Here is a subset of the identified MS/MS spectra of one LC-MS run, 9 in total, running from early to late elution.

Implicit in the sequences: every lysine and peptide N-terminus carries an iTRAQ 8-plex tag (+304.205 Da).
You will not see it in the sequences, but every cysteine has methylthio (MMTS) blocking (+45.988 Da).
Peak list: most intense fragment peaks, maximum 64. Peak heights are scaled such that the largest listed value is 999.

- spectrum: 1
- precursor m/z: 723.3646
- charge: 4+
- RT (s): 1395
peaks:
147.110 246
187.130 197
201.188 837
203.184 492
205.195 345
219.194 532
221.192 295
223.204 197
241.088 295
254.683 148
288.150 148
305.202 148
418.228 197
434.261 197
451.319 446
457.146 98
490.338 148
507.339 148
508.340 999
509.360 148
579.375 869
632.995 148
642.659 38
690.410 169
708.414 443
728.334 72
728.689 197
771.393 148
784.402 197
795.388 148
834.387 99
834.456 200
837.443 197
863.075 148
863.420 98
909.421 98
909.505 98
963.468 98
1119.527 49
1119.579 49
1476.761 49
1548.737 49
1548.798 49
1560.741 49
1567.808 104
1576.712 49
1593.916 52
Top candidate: EREDGKEDEGGNEEEAGK
Conf.: 90%
Alternative assignments: none close
Calculated monoisotopic mass: 2889.4356 Da
Organism: Homo sapiens
Neutral mass: 2889.429 Da
Peak labels: 434.261 b1, 451.319 y1, 508.340 y2, 579.375 y3, 690.410 y4-H2O, 708.414 y4, 784.402 b8^2+, 1119.579 y8-H2O, 1567.808 b8

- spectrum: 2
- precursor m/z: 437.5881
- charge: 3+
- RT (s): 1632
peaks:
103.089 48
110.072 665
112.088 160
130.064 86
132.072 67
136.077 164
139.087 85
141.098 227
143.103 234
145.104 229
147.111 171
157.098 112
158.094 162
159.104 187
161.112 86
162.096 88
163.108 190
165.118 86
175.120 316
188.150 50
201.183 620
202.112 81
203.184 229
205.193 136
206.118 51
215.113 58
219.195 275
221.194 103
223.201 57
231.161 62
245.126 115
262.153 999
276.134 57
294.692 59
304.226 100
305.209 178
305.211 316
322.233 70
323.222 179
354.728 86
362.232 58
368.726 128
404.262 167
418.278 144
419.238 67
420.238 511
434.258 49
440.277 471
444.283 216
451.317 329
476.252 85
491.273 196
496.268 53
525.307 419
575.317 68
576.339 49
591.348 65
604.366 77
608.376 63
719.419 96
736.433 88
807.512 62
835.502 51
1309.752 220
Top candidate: RFQVVDSR
Conf.: 99%
Alternative assignments: none close
Calculated monoisotopic mass: 1309.7409 Da
Organism: Homo sapiens
Neutral mass: 1309.742 Da
Peak labels: 112.088 imm(R-NH3), 158.094 y1-NH3, 175.120 y1, 231.161 b1^2+, 245.126 y2-NH3, 262.153 y2, 368.726 b3^2+, 476.252 y4, 525.307 b6^2+, 575.317 y5, 591.348 b2-NH3, 608.376 b2, 719.419 b3-NH3, 736.433 b3, 807.512 a4, 835.502 b4

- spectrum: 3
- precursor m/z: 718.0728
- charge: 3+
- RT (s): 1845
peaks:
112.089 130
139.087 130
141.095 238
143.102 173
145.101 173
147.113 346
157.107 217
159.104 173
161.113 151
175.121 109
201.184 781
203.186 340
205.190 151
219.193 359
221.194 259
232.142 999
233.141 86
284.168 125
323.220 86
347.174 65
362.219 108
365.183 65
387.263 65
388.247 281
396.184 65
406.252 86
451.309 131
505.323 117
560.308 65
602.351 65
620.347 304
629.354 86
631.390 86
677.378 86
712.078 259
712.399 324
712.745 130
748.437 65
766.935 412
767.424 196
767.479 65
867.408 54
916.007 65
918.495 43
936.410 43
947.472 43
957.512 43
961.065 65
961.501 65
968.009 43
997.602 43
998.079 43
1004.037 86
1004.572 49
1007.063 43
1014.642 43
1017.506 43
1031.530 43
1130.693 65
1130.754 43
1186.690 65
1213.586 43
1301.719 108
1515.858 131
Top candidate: TVDGPSGKLWRDGR
Conf.: 90%
Alternative assignments: none close
Calculated monoisotopic mass: 2151.2010 Da
Organism: Homo sapiens
Neutral mass: 2151.197 Da
Peak labels: 175.121 y1, 232.142 y2, 505.323 b2, 602.351 b3-H2O, 620.347 b3, 677.378 b4, 712.078 precursor-H2O^3+, 712.399 precursor-NH3^3+, 766.935 y11^2+, 918.495 b7, 1515.858 y11-NH3

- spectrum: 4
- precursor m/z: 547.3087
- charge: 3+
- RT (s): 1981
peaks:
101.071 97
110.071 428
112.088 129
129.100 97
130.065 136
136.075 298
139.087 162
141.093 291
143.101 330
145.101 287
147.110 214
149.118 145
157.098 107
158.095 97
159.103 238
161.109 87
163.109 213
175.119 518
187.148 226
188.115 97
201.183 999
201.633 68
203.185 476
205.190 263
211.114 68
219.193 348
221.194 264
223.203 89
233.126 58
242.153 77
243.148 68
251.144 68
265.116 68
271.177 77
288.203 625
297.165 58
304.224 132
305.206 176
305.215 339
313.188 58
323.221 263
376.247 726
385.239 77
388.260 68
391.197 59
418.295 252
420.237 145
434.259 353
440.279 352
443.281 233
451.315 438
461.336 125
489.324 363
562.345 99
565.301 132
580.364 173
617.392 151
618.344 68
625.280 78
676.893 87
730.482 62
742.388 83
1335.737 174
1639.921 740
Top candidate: AIQLEYSEARR
Conf.: 99%
Alternative assignments: none close
Calculated monoisotopic mass: 1638.8996 Da
Organism: Homo sapiens
Neutral mass: 1638.904 Da
Peak labels: 101.071 imm(Q), 112.088 imm(R-NH3), 136.075 imm(Y), 158.095 y1-NH3, 175.119 y1, 201.633 y3^2+, 305.215 tag ion, 376.247 b1, 391.197 y6^2+, 461.336 a2, 489.324 b2, 617.392 b3, 618.344 y5, 730.482 b4

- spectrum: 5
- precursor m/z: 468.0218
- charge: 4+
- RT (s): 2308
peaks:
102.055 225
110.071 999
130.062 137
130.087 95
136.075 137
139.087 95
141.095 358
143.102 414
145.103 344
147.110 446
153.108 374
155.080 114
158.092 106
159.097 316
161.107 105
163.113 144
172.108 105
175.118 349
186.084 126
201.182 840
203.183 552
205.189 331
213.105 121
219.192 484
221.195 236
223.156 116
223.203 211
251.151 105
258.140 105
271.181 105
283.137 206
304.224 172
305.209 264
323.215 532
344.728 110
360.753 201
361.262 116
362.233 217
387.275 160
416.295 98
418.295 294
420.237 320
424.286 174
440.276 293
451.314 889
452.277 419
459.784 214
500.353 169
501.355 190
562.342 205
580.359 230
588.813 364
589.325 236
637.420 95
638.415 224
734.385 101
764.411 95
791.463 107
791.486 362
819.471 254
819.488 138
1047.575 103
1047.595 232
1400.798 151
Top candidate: RINMVEELEK
Conf.: 90%
Alternative assignments: none close
Calculated monoisotopic mass: 1868.0651 Da
Organism: Homo sapiens
Neutral mass: 1868.058 Da
Peak labels: 102.055 imm(E), 344.728 b3^2+, 451.314 y1, 459.784 b5^2+, 562.342 y2-H2O, 580.359 y2, 588.813 b7^2+, 791.486 a4, 819.488 b4, 1047.595 b6

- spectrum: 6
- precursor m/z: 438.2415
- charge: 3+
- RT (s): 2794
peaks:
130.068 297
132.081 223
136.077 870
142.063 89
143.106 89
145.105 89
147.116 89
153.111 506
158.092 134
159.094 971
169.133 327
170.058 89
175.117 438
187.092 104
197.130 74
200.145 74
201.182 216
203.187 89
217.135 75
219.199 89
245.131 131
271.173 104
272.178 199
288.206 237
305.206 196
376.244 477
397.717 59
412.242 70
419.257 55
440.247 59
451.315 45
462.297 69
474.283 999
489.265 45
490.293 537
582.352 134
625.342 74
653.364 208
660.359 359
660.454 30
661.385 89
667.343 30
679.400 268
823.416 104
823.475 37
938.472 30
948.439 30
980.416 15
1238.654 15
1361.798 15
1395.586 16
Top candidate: ANYWWLR
Conf.: 99%
Alternative assignments: none close
Calculated monoisotopic mass: 1311.7031 Da
Organism: Homo sapiens
Neutral mass: 1311.703 Da
Peak labels: 136.077 imm(Y), 158.092 y1-NH3, 159.094 imm(W), 175.117 y1, 271.173 y2-NH3, 288.206 y2, 376.244 b1, 462.297 a2, 474.283 y3, 490.293 b2, 653.364 b3, 660.359 y4, 823.416 y5

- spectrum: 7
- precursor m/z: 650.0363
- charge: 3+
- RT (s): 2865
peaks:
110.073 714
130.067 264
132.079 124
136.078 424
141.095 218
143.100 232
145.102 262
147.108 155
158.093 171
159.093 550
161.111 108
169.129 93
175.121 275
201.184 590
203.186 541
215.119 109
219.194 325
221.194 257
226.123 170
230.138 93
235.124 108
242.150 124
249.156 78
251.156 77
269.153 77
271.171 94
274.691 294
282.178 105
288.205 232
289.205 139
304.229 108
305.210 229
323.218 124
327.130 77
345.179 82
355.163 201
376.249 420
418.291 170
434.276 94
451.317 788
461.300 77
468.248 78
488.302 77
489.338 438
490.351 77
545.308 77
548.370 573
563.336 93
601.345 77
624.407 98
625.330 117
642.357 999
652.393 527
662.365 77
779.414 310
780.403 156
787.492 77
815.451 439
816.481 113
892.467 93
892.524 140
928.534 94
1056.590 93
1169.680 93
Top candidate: ALYYLQIHPQELR
Conf.: 99%
Alternative assignments: none close
Calculated monoisotopic mass: 1947.0885 Da
Organism: Homo sapiens
Neutral mass: 1947.087 Da
Peak labels: 110.073 imm(H), 136.078 imm(Y), 158.093 y1-NH3, 175.121 y1, 288.205 y2, 305.210 tag ion, 355.163 internal PQE, 376.249 b1, 489.338 b2, 545.308 y4, 624.407 a3, 625.330 y5-NH3, 642.357 y5, 652.393 b3, 779.414 y6, 815.451 b4, 928.534 b5, 1056.590 b6, 1169.680 b7

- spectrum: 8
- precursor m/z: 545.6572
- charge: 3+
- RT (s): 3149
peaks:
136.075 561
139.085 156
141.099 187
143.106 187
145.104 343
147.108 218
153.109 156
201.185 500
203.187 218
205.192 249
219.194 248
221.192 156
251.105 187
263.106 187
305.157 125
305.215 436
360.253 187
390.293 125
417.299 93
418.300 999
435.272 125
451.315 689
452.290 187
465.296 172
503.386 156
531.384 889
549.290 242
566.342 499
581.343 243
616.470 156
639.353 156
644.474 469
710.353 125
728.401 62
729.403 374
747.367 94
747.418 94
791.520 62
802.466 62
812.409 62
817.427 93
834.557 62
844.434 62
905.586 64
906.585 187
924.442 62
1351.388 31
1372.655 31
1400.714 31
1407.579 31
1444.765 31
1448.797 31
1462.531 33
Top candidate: LLLFDYDK
Conf.: 99%
Alternative assignments: none close
Calculated monoisotopic mass: 1633.9541 Da
Organism: Homo sapiens
Neutral mass: 1633.950 Da
Peak labels: 136.075 imm(Y), 418.300 b1, 451.315 y1, 503.386 a2, 531.384 b2, 566.342 y2, 616.470 a3, 644.474 b3, 729.403 y3, 791.520 b4, 844.434 y4

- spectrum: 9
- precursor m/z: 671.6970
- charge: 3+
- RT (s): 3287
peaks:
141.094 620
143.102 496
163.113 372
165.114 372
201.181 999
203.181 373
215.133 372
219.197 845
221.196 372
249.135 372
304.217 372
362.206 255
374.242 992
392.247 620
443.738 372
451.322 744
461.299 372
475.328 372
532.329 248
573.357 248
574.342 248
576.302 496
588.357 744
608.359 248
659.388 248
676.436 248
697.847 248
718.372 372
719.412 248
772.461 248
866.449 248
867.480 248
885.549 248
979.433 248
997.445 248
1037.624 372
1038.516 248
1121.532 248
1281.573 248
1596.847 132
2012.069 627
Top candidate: SPVTTLLECMHK
Conf.: 90%
Alternative assignments: none close
Calculated monoisotopic mass: 2012.0718 Da
Organism: Homo sapiens
Neutral mass: 2012.069 Da
Peak labels: 392.247 b1, 451.322 y1, 461.299 a2, 588.357 b3, 719.412 y3, 772.461 b5-H2O, 885.549 b6-H2O, 979.433 y5-H2O, 997.445 y5

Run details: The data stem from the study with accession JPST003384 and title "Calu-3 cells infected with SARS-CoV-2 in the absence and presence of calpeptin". In terms of species, the sample is from Homo sapiens. Conditions of this sample: strain: Calu-3; material: cells. Digested with trypsin. The instrument in this experiment was TripleTOF 5600.